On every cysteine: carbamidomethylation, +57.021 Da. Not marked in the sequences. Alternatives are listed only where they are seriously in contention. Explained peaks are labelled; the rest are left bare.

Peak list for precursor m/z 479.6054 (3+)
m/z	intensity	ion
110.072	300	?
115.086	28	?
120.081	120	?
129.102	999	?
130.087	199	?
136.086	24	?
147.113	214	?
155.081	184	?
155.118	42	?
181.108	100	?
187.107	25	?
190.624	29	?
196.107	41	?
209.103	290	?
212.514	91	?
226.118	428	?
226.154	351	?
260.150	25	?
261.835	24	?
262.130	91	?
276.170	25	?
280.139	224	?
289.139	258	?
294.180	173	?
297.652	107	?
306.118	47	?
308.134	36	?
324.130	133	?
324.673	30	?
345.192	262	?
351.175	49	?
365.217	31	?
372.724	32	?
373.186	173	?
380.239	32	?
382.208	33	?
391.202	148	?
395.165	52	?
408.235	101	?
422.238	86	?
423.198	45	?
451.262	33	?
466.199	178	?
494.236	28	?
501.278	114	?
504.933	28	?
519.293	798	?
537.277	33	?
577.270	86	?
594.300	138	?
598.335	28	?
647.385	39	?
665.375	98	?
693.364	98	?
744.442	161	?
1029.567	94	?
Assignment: unknown

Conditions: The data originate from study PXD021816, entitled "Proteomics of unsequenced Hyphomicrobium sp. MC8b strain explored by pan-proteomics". Species: Hyphomicrobium sp. MC8b. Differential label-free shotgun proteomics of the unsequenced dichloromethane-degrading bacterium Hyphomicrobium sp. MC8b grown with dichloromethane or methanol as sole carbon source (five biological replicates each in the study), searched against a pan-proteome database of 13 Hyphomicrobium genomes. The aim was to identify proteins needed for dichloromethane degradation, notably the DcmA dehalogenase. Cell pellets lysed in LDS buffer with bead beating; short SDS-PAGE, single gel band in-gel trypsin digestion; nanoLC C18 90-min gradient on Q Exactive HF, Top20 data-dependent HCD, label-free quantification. Recorded for this sample: strain: MC8b; material: cells; medium: mineral minimal medium; time: exponential phase; genome: PRJEB40967. Digested with trypsin. For these measurements the instrument was Q Exactive HF.